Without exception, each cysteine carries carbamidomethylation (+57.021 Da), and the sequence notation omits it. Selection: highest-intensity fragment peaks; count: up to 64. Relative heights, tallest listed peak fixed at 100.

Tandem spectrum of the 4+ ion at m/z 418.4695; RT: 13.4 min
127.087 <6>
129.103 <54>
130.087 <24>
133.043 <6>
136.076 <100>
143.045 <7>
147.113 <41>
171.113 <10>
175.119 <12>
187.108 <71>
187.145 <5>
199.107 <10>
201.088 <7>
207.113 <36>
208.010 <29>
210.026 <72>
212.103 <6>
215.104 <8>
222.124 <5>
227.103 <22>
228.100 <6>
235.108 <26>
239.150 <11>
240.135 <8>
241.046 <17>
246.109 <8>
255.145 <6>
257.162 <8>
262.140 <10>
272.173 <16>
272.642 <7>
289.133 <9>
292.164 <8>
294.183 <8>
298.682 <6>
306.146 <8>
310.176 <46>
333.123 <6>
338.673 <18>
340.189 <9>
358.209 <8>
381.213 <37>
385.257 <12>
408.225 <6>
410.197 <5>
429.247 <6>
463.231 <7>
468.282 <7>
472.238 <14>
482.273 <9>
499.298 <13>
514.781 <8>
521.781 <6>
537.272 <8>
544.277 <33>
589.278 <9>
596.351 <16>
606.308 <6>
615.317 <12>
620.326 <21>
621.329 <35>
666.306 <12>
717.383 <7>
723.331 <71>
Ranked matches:
- KQTACKPEIAYAYK, 99%
Modifications: only the fixed ones | Elemental formula: C75H119N19O22S | Theoretical neutral mass: 1669.8498 Da | Precursor mass error: -0.5 ppm | Intensity explained: 41% | Source protein: Complement C5 (C5, P01031) | Taxon: Homo sapiens | Measured neutral mass: 1669.849 Da
Peak labels: {"y1": 147.113, "y2": 310.176, "y3": 381.213, "y4": 544.277, "y4²⁺": 272.642, "y5": 615.317, "b2": 257.162, "b3": 358.209, "b4": 429.247, "b5": 589.278, "b8²⁺": 472.238, "y1-H2O": 129.103, "y1-NH3": 130.087, "y2-H2O": 292.164, "b2-H2O": 239.150, "b2-NH3": 240.135, "b8-H2O²⁺": 463.231, "int AYA": 306.146, "int TAC": 333.123, "int PEI": 340.189, "int KPEI": 468.282, "imm C(cam)": 133.043, "imm Y": 136.076}

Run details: The analysed material came from Homo sapiens. The sample: material: serum; clinical group: HLA-conferred type 1 diabetes risk; time: time of delivery. The proteins had been digested by trypsin. Instrument used: Q Exactive HF. Fragmentation used: HCD.